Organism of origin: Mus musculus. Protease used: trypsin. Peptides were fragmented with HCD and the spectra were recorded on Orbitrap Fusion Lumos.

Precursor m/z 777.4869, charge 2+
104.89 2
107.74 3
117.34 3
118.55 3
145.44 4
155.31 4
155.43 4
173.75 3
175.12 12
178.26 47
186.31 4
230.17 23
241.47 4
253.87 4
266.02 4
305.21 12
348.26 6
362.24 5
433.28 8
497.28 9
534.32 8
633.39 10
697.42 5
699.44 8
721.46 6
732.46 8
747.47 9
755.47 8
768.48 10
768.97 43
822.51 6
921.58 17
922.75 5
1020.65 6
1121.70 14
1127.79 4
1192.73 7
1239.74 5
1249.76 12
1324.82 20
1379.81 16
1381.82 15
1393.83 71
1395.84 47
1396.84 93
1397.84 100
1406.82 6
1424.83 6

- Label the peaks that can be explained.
  y1 175.12
y4 721.46
y5 822.51
y6 921.58
y7 1020.65
y8 1121.70
y9 1192.73
b1 362.24
b2 433.28
b3 534.32
b4 633.39
b5 732.46
p-H2O^2+ 768.48
p-NH3^2+ 768.97
whole tag 305.21

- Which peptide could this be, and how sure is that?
  [TMTpro]-GATVVTGGK[TMTpro]R
Chance of being right: 0.99